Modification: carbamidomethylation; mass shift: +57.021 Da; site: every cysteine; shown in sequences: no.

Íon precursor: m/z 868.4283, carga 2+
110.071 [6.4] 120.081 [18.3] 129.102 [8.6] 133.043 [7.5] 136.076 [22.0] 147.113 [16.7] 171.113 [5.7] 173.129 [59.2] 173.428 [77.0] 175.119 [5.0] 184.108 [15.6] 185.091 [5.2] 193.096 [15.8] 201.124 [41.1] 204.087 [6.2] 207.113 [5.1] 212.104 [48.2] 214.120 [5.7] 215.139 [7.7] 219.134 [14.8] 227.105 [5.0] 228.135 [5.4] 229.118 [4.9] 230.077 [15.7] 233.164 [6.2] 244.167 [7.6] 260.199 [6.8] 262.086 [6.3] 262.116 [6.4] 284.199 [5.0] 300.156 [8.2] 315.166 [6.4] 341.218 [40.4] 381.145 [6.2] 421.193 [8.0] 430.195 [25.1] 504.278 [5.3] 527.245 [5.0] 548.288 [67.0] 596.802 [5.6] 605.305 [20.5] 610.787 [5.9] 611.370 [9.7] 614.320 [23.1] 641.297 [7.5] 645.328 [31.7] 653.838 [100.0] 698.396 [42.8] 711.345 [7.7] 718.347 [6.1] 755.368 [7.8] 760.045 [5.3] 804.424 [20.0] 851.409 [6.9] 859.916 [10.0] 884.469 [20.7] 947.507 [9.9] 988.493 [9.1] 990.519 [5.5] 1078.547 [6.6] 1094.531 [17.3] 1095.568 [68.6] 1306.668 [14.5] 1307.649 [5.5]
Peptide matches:
  SLNDPNPNWSNRPPK [99%]
PTMs: none
Formula: C75H114N24O24
Theoretical neutral mass: 1734.8438 Da
Cleavages seen: 11 of 14
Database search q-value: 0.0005
Precursor neutral mass: 1734.842 Da
Peptide ends: one end was not made by the enzyme
Fragment annotation:
  147.113 y1
  244.167 y2
  341.218 y3
  611.370 y5
  698.396 y6
  884.469 y7
  1095.568 y9
  548.288 y9++
  605.305 y10++
  1306.668 y11
  653.838 y11++
  711.345 y12++
  201.124 b2
  315.166 b3
  430.195 b4
  527.245 b5
  641.297 b6
  129.102 y1-H2O
  1078.547 y9-NH3
  596.802 y10-NH3++
  645.328 y11-NH3++
  173.129 a2
  859.916 precursor-NH3++
  184.108 int PN-CO
  212.104 int PN
  228.135 int LN
  230.077 int ND

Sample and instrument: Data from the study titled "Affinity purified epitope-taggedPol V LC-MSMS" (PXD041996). The sample under study is from Arabidopsis thaliana. The protein sample was treated with trypsin for digestion. Mass spectrometer Q Exactive, fragmentation HCD.